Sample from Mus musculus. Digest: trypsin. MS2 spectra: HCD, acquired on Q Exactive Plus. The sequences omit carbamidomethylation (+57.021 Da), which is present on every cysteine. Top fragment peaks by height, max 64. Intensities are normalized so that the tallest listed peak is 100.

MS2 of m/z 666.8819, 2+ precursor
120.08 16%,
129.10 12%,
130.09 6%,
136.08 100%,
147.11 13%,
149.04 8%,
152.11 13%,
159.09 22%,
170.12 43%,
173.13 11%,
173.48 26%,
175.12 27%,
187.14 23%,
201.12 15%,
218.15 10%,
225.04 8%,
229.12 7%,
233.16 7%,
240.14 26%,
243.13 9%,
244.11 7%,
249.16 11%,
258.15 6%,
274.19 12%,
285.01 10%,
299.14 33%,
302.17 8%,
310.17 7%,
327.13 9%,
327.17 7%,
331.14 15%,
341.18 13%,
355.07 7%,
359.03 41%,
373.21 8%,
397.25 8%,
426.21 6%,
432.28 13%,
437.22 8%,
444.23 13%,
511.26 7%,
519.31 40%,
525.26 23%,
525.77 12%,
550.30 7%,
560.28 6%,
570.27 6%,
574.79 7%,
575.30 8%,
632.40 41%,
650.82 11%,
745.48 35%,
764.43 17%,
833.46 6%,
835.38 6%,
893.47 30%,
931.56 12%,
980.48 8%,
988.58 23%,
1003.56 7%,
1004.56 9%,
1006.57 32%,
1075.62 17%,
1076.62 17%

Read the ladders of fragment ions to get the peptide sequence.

The precursor's neutral mass is 1331.749 Da, given m/z 666.8819 and charge 2+.

y-ion ladder, read starting at the C-terminus, from H2O plus a proton (19.018):
y1 147.11: +128.09 = K
y2 218.15: +71.04 = A
y(n) 432.28: +214.13 = a gap that may be L/I + T (this step gives no order)
y(n) 519.31: +87.03 = S
y(n) 632.40: +113.09 = L/I
y(n) 745.48: +113.08 = L/I
y(n) 931.56: +186.08 = W
y(n) 988.58: +57.02 = G
y(n) 1075.62: +87.04 = S
Whole peptide (MH+) minus the last y ion: 257.14 = a gap that may be E + K, or R + T (this step gives no order)

What the steps support is <257.14>SGWLLS<214.13>AK; they leave the rest open. Any L could be I.

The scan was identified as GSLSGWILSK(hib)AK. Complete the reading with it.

GSL weighs 257.138, for the gap of 257.14.
K(hib) weighs 214.132, for the gap of 214.13.
Peptide mass: 1331.745 Da (calculated).

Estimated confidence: good
Assigned peaks: 129.10 (y1-18); 130.09 (y1-17); 147.11 (y1); 159.09 (W immonium); 201.12 (y2-17); 218.15 (y2); 240.14 (b3-18); 258.15 (b3); 327.17 (b4-18); 331.14 (internal SGW); 373.21 (internal SK(hib)A); 432.28 (y3); 444.23 (internal LSGW); 519.31 (y4); 570.27 (b6-18); 632.40 (y5); 745.48 (y6); 931.56 (y7); 988.58 (y8); 1075.62 (y9); 1076.62 (y9 isotope)